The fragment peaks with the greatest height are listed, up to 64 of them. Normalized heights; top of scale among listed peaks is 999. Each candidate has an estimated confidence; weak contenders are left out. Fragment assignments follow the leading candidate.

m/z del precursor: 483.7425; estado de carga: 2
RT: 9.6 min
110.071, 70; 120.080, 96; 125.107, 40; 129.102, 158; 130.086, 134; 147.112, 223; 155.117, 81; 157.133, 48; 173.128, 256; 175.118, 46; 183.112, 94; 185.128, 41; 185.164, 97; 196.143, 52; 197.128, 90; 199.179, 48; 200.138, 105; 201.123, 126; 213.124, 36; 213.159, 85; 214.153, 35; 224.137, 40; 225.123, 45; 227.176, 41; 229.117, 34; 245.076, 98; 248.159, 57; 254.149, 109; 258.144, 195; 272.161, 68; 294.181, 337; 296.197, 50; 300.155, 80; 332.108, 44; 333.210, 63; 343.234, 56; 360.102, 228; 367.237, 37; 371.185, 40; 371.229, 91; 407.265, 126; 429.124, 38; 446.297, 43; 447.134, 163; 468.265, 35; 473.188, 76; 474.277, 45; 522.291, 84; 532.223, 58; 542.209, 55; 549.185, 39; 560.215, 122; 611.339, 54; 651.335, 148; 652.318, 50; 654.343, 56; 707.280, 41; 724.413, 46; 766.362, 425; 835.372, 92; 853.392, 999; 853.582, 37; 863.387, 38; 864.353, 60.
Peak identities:
ion	m/z
y1	147.112
y2	294.181
y3	407.265
y4	522.291
y5	651.335
y6	766.362
y7	853.392
b2	201.123
b5	560.215
y1-H2O	129.102
y1-NH3	130.086
b2-H2O	183.112
b5-H2O	542.209
a2	173.128
a5	532.223
int. DL	229.117
int. DE	245.076
int. SDE	332.108
int. DED	360.102
int. SDED	447.134
int. DEDL	473.188
imm(F)	120.080
Candidates: {"LSDEDLFK": "high, 99%"}
Error: -0.1 ppm; Explained intensity: 62%; Backbone bonds with an ion: 7 of 7

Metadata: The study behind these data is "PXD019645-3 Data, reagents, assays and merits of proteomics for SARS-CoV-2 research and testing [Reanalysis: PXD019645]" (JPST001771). Experimental condition: material: cells. Proteolysis was carried out with trypsin. The mass spectrometer used for acquisition was Orbitrap Fusion Lumos.